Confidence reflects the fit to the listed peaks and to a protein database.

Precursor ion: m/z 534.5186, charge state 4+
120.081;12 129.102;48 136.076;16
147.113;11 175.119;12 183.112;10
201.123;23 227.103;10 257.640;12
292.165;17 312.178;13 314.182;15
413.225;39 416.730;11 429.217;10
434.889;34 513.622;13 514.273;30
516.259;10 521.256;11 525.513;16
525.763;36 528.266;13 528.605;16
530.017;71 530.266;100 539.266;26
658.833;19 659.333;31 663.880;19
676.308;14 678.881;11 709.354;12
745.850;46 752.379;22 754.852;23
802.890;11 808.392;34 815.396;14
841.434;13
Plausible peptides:
1. EVYKPTDQRFEDLTTHR: 99%
Molecular formula: C93H143N27O31
Monoisotopic mass: 2134.0443 Da
Precursor mass error: +0.5 ppm
Intensity explained: 61%
Bond coverage: 7 of 16
Measured neutral mass: 2134.045 Da
Order taken from the database: E1-K4, P5-D7, Q8-D12
Peak annotations:
imm F	120.081
imm Y	136.076
y1	175.119
a2	201.123
y4 2+	257.640
int YK	292.165
y2	312.178
y5 2+	314.182
y3	413.225
y10 3+	434.889
y4	514.273
prec-H2O 4+	530.017
prec-NH3 4+	530.266
y13 3+	539.266
b12-H2O 2+	745.850
b12 2+	754.852
b13-NH3 2+	802.890
y13 2+	808.392
b7-H2O	815.396

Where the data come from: The sample: run type: standard. The method of fragmentation was HCD. The peptides are synthetic standards.